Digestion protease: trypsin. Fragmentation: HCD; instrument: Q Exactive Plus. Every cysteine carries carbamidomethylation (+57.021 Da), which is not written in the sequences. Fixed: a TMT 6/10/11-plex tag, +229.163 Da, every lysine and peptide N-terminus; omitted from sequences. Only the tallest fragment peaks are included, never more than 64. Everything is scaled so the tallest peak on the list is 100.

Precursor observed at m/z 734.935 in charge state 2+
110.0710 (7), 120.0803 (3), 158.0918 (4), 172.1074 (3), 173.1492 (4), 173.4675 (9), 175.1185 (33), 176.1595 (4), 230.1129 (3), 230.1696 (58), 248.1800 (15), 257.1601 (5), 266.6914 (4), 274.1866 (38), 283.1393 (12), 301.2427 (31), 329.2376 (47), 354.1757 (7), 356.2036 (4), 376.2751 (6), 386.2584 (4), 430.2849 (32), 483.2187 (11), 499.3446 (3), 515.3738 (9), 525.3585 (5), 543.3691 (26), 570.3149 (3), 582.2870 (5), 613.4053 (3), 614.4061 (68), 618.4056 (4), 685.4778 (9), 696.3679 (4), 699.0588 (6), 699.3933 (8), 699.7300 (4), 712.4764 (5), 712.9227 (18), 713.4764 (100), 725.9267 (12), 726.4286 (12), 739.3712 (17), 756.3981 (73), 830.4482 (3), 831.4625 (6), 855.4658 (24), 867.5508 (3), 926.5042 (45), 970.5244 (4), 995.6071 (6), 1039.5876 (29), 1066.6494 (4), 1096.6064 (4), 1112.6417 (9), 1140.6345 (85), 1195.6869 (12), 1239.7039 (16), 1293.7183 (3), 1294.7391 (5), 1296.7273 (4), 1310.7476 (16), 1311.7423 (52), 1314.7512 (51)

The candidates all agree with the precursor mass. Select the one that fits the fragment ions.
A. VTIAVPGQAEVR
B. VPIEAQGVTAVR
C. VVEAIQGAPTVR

A, namely VTIAVPGQAEVR. b and y ions matched: 16 for A, 6 for B and 6 for C.

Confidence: very strong, 99%
What each peak is: 713.4764 b5; 1140.6345 y11; 756.3981 y7; 614.4061 b4; 230.1696 intact tag; 329.2376 b1; 926.5042 y9; 274.1866 y2; 175.1185 y1; 430.2849 b2; 301.2427 a1; 1039.5876 y10; 543.3691 b3; 855.4658 y8; 739.3712 y7-17; 1195.6869 b10; 726.4286 prec-17^2; 283.1393 int. PGQ; 725.9267 prec-18^2; 483.2187 int. PGQAE; 685.4778 a5; 515.3738 a3; 354.1757 int. PGQA; 995.6071 b8; 257.1601 y2-17; 582.2870 int. PGQAEV; 525.3585 b3-18; 158.0918 y1-17; 1066.6494 b9; 867.5508 b7